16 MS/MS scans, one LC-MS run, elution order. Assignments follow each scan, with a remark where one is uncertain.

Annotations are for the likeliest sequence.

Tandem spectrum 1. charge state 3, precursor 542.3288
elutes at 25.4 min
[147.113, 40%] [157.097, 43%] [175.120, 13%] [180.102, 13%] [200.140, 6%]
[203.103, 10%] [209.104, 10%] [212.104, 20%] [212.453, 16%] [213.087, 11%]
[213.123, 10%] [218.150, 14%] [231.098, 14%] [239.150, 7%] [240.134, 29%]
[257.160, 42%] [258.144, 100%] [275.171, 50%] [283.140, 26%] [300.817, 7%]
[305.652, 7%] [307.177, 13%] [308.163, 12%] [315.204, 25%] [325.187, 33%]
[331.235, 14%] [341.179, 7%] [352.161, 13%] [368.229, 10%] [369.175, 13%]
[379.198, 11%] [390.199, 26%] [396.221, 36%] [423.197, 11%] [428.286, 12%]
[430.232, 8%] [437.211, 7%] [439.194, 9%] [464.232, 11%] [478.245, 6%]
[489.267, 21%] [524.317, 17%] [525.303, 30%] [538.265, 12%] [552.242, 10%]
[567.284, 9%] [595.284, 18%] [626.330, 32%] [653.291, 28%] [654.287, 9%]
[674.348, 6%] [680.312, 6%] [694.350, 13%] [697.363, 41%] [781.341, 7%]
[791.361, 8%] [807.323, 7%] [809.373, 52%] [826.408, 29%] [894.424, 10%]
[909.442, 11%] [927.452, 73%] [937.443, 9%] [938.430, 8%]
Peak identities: none made
Top hit: unassigned

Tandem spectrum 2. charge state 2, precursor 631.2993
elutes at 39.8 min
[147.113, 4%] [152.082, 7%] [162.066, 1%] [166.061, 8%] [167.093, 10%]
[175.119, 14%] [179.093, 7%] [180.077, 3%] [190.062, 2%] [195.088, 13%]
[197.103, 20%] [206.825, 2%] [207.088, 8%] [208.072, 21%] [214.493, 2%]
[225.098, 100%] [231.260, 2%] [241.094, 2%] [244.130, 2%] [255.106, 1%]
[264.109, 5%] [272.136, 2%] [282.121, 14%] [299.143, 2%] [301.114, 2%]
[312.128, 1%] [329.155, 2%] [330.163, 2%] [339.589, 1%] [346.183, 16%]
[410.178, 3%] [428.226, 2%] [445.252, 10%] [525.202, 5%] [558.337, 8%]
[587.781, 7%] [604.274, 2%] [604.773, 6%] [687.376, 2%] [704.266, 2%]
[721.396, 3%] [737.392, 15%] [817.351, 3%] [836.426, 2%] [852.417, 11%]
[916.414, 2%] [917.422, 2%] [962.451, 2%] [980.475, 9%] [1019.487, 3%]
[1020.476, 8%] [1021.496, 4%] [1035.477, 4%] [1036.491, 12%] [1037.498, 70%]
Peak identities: none made
Top hit: no confident match

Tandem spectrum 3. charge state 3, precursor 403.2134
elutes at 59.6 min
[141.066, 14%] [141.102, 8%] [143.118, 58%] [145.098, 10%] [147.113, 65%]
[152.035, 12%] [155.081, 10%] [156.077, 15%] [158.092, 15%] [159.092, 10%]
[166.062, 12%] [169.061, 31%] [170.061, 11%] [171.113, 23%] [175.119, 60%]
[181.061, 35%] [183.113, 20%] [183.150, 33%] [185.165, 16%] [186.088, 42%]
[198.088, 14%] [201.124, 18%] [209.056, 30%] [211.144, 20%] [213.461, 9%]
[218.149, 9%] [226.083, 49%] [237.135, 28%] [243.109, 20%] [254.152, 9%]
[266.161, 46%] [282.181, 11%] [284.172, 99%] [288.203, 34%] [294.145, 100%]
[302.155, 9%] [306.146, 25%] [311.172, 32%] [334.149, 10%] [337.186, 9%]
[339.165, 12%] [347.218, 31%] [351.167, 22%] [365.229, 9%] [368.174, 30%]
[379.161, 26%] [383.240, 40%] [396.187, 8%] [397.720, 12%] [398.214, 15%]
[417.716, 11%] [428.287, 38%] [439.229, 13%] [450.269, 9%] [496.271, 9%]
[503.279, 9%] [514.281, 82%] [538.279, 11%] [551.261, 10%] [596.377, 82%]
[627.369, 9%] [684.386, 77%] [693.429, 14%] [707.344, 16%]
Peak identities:
147.11,y1 +K
284.17,y2 +H
383.24,y3 +V
514.28,y4 +M
627.37,y5 +I
684.39,y6 +G
226.08,b2 +[Glu->pyro-Glu]-EN
339.17,b3 +L
396.19,b4 +G
266.16,y2-H2O
365.23,y3-H2O
496.27,y4-H2O
398.21,y7-NH3 2+
209.06,b2-NH3
379.16,b4-NH3
198.09,a2
311.17,a3
243.11,int(GQG)
302.16,int(GIM)
368.17,int(MVH)
Top hit: [Glu->pyro-Glu]-ENLGQGIMVHK
Match confidence: likely
Runners-up: n/a

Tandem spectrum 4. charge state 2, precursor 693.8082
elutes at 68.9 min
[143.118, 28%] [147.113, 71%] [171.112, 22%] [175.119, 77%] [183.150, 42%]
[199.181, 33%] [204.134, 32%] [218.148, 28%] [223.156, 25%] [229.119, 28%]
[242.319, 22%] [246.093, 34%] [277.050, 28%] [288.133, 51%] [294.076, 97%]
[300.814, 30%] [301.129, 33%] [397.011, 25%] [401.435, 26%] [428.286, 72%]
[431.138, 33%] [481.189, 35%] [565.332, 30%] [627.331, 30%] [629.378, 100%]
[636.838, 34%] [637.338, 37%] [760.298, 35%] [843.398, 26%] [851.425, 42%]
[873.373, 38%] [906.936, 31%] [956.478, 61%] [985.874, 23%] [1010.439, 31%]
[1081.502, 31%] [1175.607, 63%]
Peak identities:
294.08,y2 +C[Carbamidomethyl]D
431.14,y3 +H
760.30,y6 +SEL
873.37,y7 +L
1010.44,y8 +H
627.33,b6
843.40,b8 +SE
956.48,b9 +L
288.13,b3-H2O
Top hit: GTFAHLSELHC[Carbamidomethyl]D
Match confidence: confident
Runners-up: n/a

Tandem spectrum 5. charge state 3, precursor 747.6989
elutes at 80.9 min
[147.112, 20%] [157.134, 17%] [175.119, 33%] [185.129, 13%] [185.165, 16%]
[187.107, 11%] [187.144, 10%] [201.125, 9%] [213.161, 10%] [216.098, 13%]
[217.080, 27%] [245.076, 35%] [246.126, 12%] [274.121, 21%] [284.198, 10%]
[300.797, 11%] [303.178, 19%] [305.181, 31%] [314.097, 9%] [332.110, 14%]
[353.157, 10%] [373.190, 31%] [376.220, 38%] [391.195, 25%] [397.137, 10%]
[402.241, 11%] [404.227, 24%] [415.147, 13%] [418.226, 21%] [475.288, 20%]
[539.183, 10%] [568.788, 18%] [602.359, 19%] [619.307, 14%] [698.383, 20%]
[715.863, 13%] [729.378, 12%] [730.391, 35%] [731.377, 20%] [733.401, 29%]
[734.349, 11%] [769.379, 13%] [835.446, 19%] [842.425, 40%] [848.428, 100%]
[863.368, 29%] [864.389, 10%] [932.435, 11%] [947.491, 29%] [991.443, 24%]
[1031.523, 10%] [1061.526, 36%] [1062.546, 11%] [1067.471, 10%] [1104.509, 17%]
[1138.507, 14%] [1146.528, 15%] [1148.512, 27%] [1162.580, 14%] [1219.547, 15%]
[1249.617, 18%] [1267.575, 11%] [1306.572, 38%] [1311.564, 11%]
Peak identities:
175.12,y1 +R
391.20,y3 +SE
619.31,y5 +LD
863.37,y7 +ED
991.44,y8 +Q
1104.51,y9 +L
1219.55,y10 +D
1306.57,y11 +S
698.38,b6
835.45,b7 +H
418.23,b7 2+
568.79,b10 2+ +VSD
314.10,int(DSE-H2O)
332.11,int(DSE)
Top hit: IRELEGHVSDLQEDLDSER as its M+1 isotope
Match confidence: confident
Runners-up: n/a

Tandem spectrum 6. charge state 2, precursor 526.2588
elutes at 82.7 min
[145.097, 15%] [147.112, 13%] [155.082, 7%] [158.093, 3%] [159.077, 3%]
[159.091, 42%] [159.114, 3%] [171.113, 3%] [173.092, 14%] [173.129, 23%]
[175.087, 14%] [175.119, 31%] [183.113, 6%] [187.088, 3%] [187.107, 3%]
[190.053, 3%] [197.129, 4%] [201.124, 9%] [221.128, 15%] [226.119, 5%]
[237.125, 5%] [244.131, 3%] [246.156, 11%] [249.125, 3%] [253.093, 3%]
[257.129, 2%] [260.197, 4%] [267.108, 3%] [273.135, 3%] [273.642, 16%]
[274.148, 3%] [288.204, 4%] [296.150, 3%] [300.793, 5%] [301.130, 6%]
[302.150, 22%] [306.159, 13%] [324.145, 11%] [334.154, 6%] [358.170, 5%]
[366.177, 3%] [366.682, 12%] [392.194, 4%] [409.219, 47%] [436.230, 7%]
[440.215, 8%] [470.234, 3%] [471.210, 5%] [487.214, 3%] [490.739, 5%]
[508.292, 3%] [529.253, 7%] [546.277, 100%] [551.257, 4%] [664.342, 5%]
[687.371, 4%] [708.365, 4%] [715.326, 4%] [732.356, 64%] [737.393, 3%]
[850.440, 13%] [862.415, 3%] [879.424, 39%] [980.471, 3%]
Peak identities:
175.12,y1 +R
246.16,y2 +A
409.22,y3 +Y
546.28,y4 +H
273.64,y4 2+
732.36,y5 +W
366.68,y5 2+
879.42,y6 +F
440.22,y6 2+
980.47,y7 +T
490.74,y7 2+
173.09,b2 +AT
158.09,y1-NH3
392.19,y3-NH3
529.25,y4-NH3
715.33,y5-NH3
358.17,y5-NH3 2+
155.08,b2-H2O
302.15,b3-H2O
145.10,a2
221.13,int(TF-CO)
249.13,int(TF)
273.14,int(HY-CO)
296.15,int(WH-CO)
301.13,int(HY)
306.16,int(FW-CO)
324.15,int(WH)
334.15,int(FW)
471.21,int(FWH)
159.09,W immonium
Top hit: ATFWHYAR
Match confidence: confident
Runners-up: n/a

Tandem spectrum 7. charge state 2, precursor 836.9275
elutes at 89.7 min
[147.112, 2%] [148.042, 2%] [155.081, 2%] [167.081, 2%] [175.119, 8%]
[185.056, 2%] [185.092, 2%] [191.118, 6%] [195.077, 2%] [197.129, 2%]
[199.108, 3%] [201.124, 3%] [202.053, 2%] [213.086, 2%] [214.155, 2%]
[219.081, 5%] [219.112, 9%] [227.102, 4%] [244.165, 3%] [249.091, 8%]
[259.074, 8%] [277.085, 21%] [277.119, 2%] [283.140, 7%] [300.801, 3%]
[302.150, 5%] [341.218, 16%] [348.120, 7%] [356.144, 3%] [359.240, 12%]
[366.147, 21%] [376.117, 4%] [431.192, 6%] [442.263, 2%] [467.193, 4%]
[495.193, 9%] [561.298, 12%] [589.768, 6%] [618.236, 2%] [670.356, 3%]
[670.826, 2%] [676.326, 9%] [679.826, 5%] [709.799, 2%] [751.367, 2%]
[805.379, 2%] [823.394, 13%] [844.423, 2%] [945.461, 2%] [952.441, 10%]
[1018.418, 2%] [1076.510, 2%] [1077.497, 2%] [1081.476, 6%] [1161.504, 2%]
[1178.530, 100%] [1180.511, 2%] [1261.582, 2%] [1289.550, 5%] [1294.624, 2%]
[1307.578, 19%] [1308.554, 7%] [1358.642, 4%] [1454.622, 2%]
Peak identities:
147.11,y1 +K
244.17,y2 +P
341.22,y3 +P
442.26,y4 +T
670.36,y6 +PM
1076.51,y10
1261.58,y12 +GQ
1358.64,y13 +P
679.83,y13 2+
201.12,b2 +IS
844.42,b8
670.83,y13-H2O 2+
Top hit: ISLPGQM[Oxidation]TGTPMTPPK as its M+1 isotope
Match confidence: possible
Runners-up: ISLPGQMTGTPM[Oxidation]TPPK as its M+1 isotope - possible

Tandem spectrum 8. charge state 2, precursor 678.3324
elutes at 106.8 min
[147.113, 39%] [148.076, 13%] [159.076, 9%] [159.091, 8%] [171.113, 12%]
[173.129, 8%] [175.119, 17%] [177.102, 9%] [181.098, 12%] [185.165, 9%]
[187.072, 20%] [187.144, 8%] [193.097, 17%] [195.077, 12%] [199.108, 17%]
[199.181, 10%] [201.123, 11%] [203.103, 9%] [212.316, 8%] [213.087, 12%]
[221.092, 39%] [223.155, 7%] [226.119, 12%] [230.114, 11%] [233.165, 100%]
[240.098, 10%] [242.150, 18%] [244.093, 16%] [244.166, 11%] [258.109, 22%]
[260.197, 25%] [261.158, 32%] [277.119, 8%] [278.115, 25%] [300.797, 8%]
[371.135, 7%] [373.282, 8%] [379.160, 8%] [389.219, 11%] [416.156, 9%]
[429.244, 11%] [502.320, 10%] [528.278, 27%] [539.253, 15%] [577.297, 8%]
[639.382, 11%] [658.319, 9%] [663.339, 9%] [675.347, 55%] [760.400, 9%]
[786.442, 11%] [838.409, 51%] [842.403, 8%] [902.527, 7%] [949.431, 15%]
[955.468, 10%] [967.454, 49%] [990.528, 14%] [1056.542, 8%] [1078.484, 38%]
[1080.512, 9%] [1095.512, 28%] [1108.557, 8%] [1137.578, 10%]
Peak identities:
147.11,y1 +K
260.20,y2 +L
528.28,y5 +D[Dehydrated]GN
675.35,y6 +F
838.41,y7 +Y
967.45,y8 +E
1095.51,y9 +Q
261.16,b2 +FL
389.22,b3 +Q
658.32,y6-NH3
1078.48,y9-NH3
539.25,y9-H2O 2+
233.17,a2
230.11,int(QE-CO)
240.10,int(QE-H2O)
242.15,int(LQ)
258.11,int(QE)
416.16,int(FD[Dehydrated]GN)
Top hit: FLQEYFD[Dehydrated]GNLK
Match confidence: probable
Runners-up: n/a

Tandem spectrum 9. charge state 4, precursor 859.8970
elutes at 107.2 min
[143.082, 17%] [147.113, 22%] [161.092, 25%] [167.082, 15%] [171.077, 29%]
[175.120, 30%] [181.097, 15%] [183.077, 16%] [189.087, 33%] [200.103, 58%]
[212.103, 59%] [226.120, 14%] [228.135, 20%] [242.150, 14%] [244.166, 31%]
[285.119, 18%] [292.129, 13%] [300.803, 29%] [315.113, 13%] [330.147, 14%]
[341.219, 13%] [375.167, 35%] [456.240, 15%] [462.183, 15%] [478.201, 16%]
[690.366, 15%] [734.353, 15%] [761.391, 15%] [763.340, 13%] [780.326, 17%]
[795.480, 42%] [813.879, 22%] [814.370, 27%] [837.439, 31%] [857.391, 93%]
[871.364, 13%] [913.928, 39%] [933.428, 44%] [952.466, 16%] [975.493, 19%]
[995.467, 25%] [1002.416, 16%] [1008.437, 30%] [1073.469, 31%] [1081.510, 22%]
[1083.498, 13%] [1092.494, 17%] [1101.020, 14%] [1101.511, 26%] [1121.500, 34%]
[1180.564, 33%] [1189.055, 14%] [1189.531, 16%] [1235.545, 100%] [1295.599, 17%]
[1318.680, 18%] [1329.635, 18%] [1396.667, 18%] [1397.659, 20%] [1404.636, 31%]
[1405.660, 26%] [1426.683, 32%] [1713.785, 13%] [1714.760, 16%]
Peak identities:
147.11,y1 +K
690.37,y5
837.44,y6 +F
952.47,y7 +D
1081.51,y8 +E
1180.56,y9 +V
1295.60,y10 +D
1396.67,y11 +T
763.34,y12 2+ +E
813.88,y13 2+ +T
1713.79,y14 +S
857.39,y14 2+
913.93,y15 2+ +L
995.47,y16 2+ +Y
1101.02,y18 2+ +PN
734.35,y18 3+
189.09,b2 +ST
780.33,b7
1008.44,b9 +PM
1121.50,b10 +I
1235.55,b11 +N
1092.49,y18-NH3 2+
171.08,b2-H2O
285.12,b3-H2O
161.09,a2
212.10,int(NP)
226.12,int(PQ)
228.14,int(IN)
375.17,int(PNY)
478.20,int(PQDH)
1397.66,y11 13C
Top hit: STNPQDHPMINPNYLSTETDVEDFRQC[Carbamidomethyl]VK as its M+1 isotope
Match confidence: probable
Runners-up: n/a

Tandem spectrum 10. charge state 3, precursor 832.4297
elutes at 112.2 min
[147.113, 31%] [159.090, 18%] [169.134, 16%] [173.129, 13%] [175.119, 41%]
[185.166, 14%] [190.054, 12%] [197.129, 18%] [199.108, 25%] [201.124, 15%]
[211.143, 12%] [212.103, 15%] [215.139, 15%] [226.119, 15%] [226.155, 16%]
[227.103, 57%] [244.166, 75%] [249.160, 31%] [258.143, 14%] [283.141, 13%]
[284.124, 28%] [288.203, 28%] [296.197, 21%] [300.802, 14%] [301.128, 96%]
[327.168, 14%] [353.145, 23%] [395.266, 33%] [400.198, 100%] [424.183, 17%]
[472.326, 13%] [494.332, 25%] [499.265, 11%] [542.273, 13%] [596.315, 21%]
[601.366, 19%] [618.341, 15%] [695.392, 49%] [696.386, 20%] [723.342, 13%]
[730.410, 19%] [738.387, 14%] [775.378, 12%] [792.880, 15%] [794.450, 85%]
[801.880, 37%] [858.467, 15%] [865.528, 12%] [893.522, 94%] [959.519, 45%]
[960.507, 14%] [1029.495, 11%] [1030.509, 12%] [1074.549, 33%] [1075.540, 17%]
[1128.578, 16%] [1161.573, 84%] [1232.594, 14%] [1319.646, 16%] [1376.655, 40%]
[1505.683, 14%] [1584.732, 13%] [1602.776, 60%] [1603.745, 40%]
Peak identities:
175.12,y1 +R
288.20,y2 +L
472.33,y4 +AI
601.37,y5 +Q[Deamidated]
730.41,y6 +E
858.47,y7 +Q
959.52,y8 +T
1074.55,y9 +D
1161.57,y10 +S
1232.59,y11 +A
1319.65,y12 +S
1376.66,y13 +G
1505.68,y14 +E
1602.78,y15 +P
801.88,y15 2+
301.13,b2 +YH
400.20,b3 +V
596.32,b5 +PV
695.39,b6 +V
794.45,b7 +V
893.52,b8 +V
1584.73,y15-H2O
792.88,y15-H2O 2+
865.53,a8
169.13,int(VP-CO)
197.13,int(VP)
199.11,int(PE-CO)
227.10,int(PE)
284.12,int(PEG)
296.20,int(VPV)
395.27,int(VPVV)
494.33,int(PVVVV)
Top hit: YHVPVVVVPEGSASDTQEQ[Deamidated]AILR
Match confidence: confident
Runners-up: n/a

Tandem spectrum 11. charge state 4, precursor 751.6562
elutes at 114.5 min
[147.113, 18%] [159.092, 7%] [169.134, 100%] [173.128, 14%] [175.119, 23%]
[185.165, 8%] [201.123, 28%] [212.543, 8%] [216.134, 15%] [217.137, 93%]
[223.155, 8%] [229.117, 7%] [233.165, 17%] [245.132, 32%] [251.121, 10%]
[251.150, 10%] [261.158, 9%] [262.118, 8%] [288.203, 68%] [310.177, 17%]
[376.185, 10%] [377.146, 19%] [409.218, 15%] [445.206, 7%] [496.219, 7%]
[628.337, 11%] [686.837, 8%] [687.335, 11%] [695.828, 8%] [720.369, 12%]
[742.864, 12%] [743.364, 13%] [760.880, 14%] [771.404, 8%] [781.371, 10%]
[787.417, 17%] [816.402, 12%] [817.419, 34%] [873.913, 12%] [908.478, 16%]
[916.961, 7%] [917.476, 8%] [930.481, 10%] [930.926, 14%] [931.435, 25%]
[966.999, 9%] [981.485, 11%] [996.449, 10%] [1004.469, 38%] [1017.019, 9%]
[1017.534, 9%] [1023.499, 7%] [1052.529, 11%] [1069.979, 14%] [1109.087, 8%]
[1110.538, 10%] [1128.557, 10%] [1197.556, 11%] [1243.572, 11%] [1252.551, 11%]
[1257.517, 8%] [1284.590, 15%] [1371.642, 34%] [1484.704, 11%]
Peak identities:
175.12,y1 +R
288.20,y2 +L
817.42,y7
409.22,y7 2+
760.88,y13 2+
916.96,y16 2+ +QAL
1017.02,y18 2+ +TV
1109.09,y20 2+ +LA
201.12,b2 +LS
787.42,b7
173.13,a2
Top hit: LSKEETVLATVQALHTASH[Carbamidomethyl]LSQQADLR
Match confidence: unlikely
Runners-up: LSKEETVLATVQALH[Carbamidomethyl]TASHLSQQADLR - unlikely

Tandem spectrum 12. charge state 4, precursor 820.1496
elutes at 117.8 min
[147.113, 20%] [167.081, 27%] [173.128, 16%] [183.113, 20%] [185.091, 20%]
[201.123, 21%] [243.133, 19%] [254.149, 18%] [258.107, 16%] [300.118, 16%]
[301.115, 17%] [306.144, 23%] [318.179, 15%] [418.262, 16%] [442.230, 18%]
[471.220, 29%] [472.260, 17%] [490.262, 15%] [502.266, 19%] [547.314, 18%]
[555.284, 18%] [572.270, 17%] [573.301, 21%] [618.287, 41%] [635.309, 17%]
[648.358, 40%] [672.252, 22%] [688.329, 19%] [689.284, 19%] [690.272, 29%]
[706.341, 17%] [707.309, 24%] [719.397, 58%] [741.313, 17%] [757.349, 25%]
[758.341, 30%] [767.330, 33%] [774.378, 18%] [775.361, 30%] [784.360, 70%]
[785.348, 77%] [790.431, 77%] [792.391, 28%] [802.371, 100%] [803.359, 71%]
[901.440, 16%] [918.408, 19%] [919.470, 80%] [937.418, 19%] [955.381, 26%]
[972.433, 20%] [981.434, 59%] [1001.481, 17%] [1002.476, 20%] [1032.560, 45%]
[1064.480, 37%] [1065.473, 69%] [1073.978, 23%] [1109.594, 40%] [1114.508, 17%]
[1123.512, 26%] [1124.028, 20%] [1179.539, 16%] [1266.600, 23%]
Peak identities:
147.11,y1 +K
418.26,y4 +SLA
547.31,y5 +E
648.36,y6 +T
719.40,y7 +A
790.43,y8 +A
919.47,y9 +E
1032.56,y10 +L
981.43,b17 2+
1179.54,b21 2+
201.12,y2-NH3
937.42,b16-NH3 2+
972.43,b17-H2O 2+
1064.48,b19-H2O 2+
1114.51,b20-NH3 2+
Top hit: KIHSM[Oxidation]C[Carbamidomethyl]PDC[Carbamidomethyl]PHPVDLSAPSVLEAATESLAK as its M+1 isotope
Match confidence: unlikely
Runners-up: KIHSMC[Carbamidomethyl]P[Oxidation]DC[Carbamidomethyl]PHPVDLSAPSVLEAATESLAK as its M+1 isotope - unlikely; KIHSMC[Carbamidomethyl]PDC[Carbamidomethyl]P[Oxidation]HPVDLSAPSVLEAATESLAK as its M+1 isotope - unlikely; KIHSMC[Carbamidomethyl]PDC[Carbamidomethyl]PHP[Oxidation]VDLSAPSVLEAATESLAK as its M+1 isotope - unlikely

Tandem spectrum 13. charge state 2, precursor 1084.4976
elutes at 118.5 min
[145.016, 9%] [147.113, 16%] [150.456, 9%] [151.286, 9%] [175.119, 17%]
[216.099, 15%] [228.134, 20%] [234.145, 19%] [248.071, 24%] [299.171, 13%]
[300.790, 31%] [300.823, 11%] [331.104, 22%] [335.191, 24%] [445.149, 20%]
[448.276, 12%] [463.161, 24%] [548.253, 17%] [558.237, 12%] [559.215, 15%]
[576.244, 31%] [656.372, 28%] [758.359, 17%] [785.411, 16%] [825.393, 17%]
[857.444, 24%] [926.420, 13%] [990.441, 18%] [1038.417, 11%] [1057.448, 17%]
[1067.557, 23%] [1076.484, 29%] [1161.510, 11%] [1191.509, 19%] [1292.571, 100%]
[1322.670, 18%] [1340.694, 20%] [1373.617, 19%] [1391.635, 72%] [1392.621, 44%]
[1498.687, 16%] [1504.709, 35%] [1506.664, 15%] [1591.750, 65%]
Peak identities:
147.11,y1 +K
234.15,y2 +S
335.19,y3 +T
448.28,y4 +L
656.37,y6 +HA
785.41,y7 +E
1076.48,y9 +C[Carbamidomethyl]M
1191.51,y10 +D
1292.57,y11 +T
1391.64,y12 +V
1504.71,y13 +L
1591.75,y14 +S
248.07,b2 +C[Carbamidomethyl]S
463.16,b4 +TN
576.24,b5 +L
1373.62,y12-H2O
331.10,b3-H2O
445.15,b4-H2O
558.24,b5-H2O
559.22,b5-NH3
758.36,b7-H2O
548.25,a5
216.10,int(TN)
228.13,int(NL)
Top hit: C[Carbamidomethyl]STNLSLVTDC[Carbamidomethyl]MEHALTSK as its M+1 isotope
Match confidence: confident
Runners-up: n/a

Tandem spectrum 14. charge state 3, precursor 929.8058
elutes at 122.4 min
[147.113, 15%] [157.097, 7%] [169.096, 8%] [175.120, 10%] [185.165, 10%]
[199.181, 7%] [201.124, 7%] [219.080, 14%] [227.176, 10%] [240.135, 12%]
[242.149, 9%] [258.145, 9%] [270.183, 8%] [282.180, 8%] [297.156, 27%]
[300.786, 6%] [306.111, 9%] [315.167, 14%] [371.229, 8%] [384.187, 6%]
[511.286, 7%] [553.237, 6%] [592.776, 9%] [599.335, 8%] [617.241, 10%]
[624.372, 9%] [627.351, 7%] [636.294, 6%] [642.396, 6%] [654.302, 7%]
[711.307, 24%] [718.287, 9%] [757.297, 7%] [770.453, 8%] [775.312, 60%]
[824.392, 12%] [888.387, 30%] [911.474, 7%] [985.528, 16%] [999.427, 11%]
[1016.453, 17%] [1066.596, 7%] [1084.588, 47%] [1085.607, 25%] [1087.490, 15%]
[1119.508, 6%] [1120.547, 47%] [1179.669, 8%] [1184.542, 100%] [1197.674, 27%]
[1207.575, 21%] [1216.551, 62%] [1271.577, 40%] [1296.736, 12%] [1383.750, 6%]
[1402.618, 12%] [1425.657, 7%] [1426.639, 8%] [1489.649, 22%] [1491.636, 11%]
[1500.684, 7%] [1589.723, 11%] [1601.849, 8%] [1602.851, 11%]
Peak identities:
147.11,y1 +K
617.24,y4 +C[Carbamidomethyl]M[Oxidation]Y
718.29,y5 +T
775.31,y6 +G
888.39,y7 +L
1016.45,y8 +Q
1087.49,y9 +A
1184.54,y10 +P
592.78,y10 2+
1271.58,y11 +S
636.29,y11 2+
1402.62,y12 +M
1489.65,y13 +S
258.15,b2 +EK
371.23,b3 +I
985.53,b10
1084.59,b11 +V
1197.67,b12 +I
1296.74,b13 +V
1601.85,b16 +SMS
711.31,y6-CH4SO
757.30,y6-H2O
824.39,y7-CH4SO
999.43,y8-NH3
1207.58,y11-CH4SO
1425.66,y13-CH4SO
1120.55,y21-NH3 2+
240.14,b2-H2O
511.29,b5-H2O
624.37,b6-H2O
911.47,b9-NH3
1066.60,b11-H2O
1179.67,b12-H2O
157.10,int(GV)
169.10,int(PA)
201.12,int(IS)
219.08,int(SM)
242.15,int(LQ)
270.18,int(GVI)
297.16,int(PAQ)
306.11,int(SMS)
315.17,int(SAGV)
384.19,int(SPAQ)
1602.85,b16 13C
Top hit: EKISALQSAGVIVSMSPAQLGTC[Carbamidomethyl]M[Oxidation]YK as its M+2 isotope
Match confidence: confident
Runners-up: n/a

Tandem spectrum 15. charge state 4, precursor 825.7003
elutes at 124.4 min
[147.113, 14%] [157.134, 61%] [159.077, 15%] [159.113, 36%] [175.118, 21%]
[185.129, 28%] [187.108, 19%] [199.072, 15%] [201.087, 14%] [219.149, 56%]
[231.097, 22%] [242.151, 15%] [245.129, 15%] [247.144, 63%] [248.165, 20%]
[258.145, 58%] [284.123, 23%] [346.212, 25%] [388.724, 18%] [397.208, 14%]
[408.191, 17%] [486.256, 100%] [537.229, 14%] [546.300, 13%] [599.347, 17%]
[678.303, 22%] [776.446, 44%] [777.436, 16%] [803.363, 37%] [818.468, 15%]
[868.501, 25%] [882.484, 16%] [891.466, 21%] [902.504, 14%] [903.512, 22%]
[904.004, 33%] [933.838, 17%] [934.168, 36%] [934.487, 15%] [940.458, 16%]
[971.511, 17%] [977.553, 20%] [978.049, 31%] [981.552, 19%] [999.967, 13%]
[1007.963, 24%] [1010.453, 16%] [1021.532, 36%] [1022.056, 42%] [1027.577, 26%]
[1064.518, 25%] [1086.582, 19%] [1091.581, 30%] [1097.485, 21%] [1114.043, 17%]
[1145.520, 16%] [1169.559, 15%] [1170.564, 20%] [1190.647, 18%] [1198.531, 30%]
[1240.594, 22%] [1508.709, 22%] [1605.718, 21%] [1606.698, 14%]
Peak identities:
175.12,y1 +R
776.45,y6
388.72,y6 2+
891.47,y7 +D
1091.58,y9 +TV
546.30,y9 2+
1190.65,y10 +V
933.84,y26 3+
159.08,b2 +TG
258.15,b3 +V
934.17,y26 3+ 13C
Top hit: TGVLQGGPESEVEIVKGSQVLVTVDPKFQTR as its M+2 isotope
Match confidence: likely
Runners-up: TGVLQGGPESEVEIVKGSQ[Deamidated]VLVTVDPKFQTR as its M+1 isotope - unlikely

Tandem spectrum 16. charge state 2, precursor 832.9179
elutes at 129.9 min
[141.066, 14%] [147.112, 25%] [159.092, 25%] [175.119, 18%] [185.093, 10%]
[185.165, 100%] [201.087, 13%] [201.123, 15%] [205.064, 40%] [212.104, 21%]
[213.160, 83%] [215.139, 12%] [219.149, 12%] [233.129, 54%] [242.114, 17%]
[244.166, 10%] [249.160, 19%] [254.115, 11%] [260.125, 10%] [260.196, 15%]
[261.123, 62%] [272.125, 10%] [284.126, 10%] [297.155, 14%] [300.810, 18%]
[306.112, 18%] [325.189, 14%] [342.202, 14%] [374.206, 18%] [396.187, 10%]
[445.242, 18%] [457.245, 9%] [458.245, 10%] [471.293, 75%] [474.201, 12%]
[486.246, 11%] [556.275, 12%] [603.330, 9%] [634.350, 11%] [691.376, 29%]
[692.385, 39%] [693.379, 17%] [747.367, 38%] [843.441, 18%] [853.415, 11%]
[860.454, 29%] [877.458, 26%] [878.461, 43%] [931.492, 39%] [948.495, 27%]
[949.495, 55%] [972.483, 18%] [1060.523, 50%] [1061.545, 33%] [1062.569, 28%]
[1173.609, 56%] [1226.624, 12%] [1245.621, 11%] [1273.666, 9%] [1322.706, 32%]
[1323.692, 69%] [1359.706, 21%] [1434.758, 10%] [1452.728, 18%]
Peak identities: none made
Top hit: no peptide assigned

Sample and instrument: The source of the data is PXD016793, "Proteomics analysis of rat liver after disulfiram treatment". Sample from Rattus norvegicus. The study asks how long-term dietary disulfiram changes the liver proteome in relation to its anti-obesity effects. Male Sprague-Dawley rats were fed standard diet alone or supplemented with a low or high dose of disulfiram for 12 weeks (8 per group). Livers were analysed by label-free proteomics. Sample details: strain: Sprague-Dawley; material: liver; treatment: none (standard diet alone); dose: 0 mg/kg body weight; medium: standard diet; time: 12 weeks. The enzyme used for digestion was trypsin. Acquisition details: instrument Q Exactive, fragmentation HCD.